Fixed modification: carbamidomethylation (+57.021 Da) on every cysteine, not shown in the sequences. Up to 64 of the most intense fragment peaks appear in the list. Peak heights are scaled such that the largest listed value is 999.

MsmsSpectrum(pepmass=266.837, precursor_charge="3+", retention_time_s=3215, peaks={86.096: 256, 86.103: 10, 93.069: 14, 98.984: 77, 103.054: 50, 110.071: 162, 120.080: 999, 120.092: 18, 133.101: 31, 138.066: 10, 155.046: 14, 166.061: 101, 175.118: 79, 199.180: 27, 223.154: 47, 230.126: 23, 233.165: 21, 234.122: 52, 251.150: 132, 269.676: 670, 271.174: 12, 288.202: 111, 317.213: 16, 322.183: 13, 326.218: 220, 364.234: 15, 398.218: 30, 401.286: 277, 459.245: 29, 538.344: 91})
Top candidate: (ac)-RAAGILR
Confidence: 0.85
Could also be: another sequence or form (0.15)
Molecular formula: C34H63N13O9
Monoisotopic mass: 797.4872 Da
Intensity explained: 21%
Bonds covered: 3 of 6
Observed mass: 797.489 Da
Peaks accounted for:
  401.286 y3
  86.096 immonium L/I
  288.202 y2
  175.118 y1
  398.218 b4
  271.174 y2-NH3

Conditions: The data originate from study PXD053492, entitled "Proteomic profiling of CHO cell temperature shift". Taxon: Cricetulus griseus. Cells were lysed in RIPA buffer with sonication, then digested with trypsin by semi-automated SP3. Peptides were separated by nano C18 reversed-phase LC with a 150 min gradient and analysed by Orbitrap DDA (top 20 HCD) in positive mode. Sample conditions: strain: CHO-K1 (monoclonal antibody producing); material: cells; medium: SFM-II; treatment: temperature shift to 31 °C. The protease used was trypsin. Peptides were fragmented with HCD and the spectra were recorded on Orbitrap Eclipse.